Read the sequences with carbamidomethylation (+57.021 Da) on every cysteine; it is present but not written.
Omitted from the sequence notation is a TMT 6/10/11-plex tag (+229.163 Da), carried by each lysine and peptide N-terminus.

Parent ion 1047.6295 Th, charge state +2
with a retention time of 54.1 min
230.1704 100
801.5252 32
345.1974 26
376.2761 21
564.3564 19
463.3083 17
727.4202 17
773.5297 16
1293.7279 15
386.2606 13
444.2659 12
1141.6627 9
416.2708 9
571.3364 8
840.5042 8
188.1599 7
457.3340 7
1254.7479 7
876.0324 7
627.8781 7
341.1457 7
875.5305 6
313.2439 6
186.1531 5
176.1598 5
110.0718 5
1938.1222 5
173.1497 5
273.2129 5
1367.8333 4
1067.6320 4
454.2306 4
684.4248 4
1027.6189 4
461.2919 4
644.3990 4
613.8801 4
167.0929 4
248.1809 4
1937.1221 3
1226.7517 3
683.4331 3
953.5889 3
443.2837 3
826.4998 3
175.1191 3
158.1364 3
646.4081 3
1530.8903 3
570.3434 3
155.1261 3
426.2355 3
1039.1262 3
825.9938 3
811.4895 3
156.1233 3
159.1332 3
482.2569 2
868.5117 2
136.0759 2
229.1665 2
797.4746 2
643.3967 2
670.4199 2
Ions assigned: {"136.0759": "imm Y", "230.1704": "tag ion", "341.1457": "internal PEN", "345.1974": "b_1+", "376.2761": "y_1+", "416.2708": "a_2+", "444.2659": "b_2+", "454.2306": "internal PENL", "457.3340": "internal VK", "463.3083": "y_2+", "564.3564": "y_3+", "571.3364": "b_6++", "627.8781": "b_7++", "683.4331": "internal VKPE", "684.4248": "b_8++", "727.4202": "y_4+", "773.5297": "a_3+", "801.5252": "b_3+", "825.9938": "y_10++", "826.4998": "y_10++ isotope", "840.5042": "y_5+", "875.5305": "y_11++", "876.0324": "y_11++ isotope", "953.5889": "y_6+", "1027.6189": "b_5+", "1067.6320": "y_7+", "1141.6627": "b_6+", "1226.7517": "a_7+", "1254.7479": "b_7+", "1293.7279": "y_9+", "1367.8333": "b_8+", "1530.8903": "b_9+"}
ID: DVKPENLLYTSK [99%]
PTMs: only the fixed ones; Formula: C87[13C]12H163N18[15N]3O27; Mass error: +4.9 ppm; Matched intensity: 76%; Bonds covered: 10 of 11; Neutral mass: 2093.244 Da

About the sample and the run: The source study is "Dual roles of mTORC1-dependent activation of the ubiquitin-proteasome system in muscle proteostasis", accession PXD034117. The sample analysed here came from Mus musculus. Recorded for this sample: material: skeletal muscle. Proteins were subjected to digestion with trypsin. The data come from Q Exactive HF.